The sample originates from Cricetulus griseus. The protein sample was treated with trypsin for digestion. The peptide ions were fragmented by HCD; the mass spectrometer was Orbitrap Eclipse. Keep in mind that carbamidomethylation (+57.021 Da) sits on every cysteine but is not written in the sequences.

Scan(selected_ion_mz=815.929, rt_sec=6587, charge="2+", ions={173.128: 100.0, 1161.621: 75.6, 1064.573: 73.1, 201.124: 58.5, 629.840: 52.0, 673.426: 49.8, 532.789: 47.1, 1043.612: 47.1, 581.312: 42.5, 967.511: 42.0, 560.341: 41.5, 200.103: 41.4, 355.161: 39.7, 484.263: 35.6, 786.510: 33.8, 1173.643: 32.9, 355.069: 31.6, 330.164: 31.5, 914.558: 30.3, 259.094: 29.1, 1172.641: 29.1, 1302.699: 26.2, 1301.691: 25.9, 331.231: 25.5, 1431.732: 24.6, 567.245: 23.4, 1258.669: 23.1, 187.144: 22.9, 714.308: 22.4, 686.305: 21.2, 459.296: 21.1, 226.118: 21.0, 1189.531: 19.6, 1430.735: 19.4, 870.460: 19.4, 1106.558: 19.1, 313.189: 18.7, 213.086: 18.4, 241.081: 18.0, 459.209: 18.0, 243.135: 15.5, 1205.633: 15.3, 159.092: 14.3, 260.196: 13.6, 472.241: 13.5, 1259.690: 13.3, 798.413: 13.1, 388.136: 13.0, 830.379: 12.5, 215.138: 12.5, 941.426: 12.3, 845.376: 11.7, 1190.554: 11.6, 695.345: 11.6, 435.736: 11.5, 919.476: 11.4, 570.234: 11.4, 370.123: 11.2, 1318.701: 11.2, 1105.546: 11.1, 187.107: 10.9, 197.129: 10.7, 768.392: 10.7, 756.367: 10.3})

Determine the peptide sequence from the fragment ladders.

Precursor m/z 815.929 at 2+ works out to 1629.843 Da neutral mass.

y ions in order from the C-terminus, measured from water plus a proton (19.018):
y2 260.196: +241.178 = a mass that would fit K + L/I
y3 331.231: +71.035 = A
y4 459.296: +128.065 = Q
y5 560.341: +101.045 = T
y6 673.426: +113.085 = L/I
y7 786.510: +113.084 = L/I
y8 914.558: +128.048 = Q
y9 1043.612: +129.054 = E
y10 1172.641: +129.029 = E
y11 1301.691: +129.050 = E
y12 1430.735: +129.044 = E
From the end of the y ladder to the whole peptide (MH+): 200.12 = a mass that would fit L/I + S, or T + V

b ions: N-terminus first, starting mass one proton (1.007):
b2 201.124: +200.117 = a mass that would fit L/I + S, or T + V
b3 330.164: +129.040 = E
b4 459.209: +129.045 = E

Reading, N- to C-terminus: (200.117 Da)EEEEQLLTQA(241.178 Da) (unresolved stretches are given as masses). Any L could be I.

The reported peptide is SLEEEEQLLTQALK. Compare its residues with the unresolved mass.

200.117 Da is SL, whose residues add up to 200.116.
241.178 Da is LK, whose residues add up to 241.179.
The whole peptide comes to 1629.846 Da, against 1629.843 measured.

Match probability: 99%
Fragment assignments:
173.128 a2
201.124 b2
260.196 y2
313.189 int. QAL
330.164 b3
331.231 y3
370.123 int. EEE-H2O
388.136 int. EEE
459.209 b4
459.296 y4
560.341 y5
570.234 b5-H2O
673.426 y6
786.510 y7
914.558 y8
941.426 b8-NH3
1043.612 y9
1172.641 y10
1173.643 y10 13C
1301.691 y11
1302.699 y11 13C
1430.735 y12
1431.732 y12 13C